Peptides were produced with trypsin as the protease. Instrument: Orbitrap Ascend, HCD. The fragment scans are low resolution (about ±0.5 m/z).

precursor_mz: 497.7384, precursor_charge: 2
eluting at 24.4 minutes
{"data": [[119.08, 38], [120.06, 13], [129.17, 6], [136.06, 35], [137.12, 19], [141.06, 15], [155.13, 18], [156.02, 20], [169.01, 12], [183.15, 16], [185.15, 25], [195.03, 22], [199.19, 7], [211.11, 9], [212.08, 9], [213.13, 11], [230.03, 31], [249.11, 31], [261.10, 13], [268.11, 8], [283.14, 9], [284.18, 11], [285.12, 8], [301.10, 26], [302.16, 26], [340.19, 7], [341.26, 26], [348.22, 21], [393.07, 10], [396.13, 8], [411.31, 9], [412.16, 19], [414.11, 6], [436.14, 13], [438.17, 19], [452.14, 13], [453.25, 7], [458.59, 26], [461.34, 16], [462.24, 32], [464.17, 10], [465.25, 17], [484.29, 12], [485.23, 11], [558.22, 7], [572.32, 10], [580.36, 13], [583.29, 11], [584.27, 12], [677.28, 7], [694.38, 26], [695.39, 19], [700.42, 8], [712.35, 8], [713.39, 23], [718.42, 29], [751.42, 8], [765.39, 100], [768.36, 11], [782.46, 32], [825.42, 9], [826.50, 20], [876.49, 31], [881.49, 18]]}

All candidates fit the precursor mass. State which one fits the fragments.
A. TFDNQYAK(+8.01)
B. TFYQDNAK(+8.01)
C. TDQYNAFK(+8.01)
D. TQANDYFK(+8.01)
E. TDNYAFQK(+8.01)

Candidate D, TQANDYFK(+8.01). Ion matches (b and y): 2 for A, 5 for B, 2 for C, 8 for D and 3 for E.

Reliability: near certain, 99%
Peak labels: 155.13 -> y1; 465.25 -> y3; 580.36 -> y4; 694.38 -> y5; 765.39 -> y6; 230.03 -> b2; 301.10 -> b3; 677.28 -> y5-NH3; 212.08 -> b2-H2O; 213.13 -> b2-NH3; 283.14 -> b3-H2O; 284.18 -> b3-NH3 or y2-H2O; 136.06 -> imm Y